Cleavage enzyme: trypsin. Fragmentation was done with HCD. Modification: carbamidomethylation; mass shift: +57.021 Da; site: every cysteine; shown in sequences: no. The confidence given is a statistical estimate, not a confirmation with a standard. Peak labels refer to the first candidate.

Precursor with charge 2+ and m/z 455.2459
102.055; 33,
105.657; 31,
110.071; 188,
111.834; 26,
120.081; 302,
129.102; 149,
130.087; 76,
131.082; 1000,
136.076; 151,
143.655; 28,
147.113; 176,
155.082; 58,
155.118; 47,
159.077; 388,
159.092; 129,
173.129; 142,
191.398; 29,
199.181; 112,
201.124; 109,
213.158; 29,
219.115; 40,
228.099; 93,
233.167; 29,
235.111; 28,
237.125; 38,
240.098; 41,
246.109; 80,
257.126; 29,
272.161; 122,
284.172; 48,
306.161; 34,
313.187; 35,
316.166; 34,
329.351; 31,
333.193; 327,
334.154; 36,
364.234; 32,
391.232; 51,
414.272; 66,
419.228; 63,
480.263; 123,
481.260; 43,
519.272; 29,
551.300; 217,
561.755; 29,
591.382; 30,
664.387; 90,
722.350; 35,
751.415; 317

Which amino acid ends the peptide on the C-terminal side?
K (lysine).

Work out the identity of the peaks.
y1 = 147.113, y2 = 333.193, y3 = 480.263, y4 = 551.300, y5 = 664.387, y6 = 751.415, b2 = 159.077, b3 = 246.109, y1-18 = 129.102, y1-17 = 130.087, y2-17 = 316.166, b3-18 = 228.099, a2 = 131.082, internal SL-28 = 173.129, internal SL = 201.124, internal AF = 219.115, internal ASL = 272.161, internal FW-28 = 306.161, internal FW = 334.154, internal SLAF = 419.228, F immonium = 120.081, W immonium = 159.092

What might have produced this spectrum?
{"SASLAFWK": "99%"}

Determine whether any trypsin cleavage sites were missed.
It has none.

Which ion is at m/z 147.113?
Assignment for m/z 147.113: y1, i.e. the last residue (K), charge 1+.

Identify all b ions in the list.
b2 and b3.